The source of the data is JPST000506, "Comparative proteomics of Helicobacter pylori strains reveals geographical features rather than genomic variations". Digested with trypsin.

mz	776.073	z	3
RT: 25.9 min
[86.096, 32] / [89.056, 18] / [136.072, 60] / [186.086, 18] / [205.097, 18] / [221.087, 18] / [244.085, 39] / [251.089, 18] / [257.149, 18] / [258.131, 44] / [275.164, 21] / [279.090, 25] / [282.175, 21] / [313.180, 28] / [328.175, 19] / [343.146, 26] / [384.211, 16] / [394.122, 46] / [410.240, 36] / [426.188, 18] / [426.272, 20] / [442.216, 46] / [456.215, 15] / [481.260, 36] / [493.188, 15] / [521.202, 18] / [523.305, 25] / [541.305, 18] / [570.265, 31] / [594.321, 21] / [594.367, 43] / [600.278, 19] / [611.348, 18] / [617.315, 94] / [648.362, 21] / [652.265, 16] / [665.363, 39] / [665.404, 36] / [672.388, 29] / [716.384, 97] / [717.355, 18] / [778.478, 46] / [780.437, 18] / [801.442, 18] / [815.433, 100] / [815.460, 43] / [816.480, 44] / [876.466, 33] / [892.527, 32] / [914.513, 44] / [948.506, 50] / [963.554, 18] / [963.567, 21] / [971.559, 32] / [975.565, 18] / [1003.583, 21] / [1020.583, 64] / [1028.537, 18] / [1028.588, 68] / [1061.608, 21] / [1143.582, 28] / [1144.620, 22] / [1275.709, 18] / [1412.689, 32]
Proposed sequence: APLAQIAINAGYDGGVVVNEVQK
Posterior probability: 98%
PTMs: none | Calculated monoisotopic mass: 2325.2329 Da | Share of listed intensity explained: 38% | Bond coverage: 13 of 22 | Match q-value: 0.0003 | Protein match: Chaperonin GroEL (groEL, Q9ZN50) | Protein's organism: Helicobacter pylori | Neutral mass: 2325.197 Da
Ions assigned: 86.096 is imm(L/I); 410.240 is int. PLAQ; 426.272 is int. LAQI; 594.367 is b6; 617.315 is y5; 648.362 is b7-NH3; 665.404 is b7; 716.384 is y6; 778.478 is b8; 815.460 is y7; 892.527 is b9; 914.513 is y8; 963.567 is b10; 971.559 is y9; 1020.583 is b11; 1028.588 is y10; 1143.582 is y11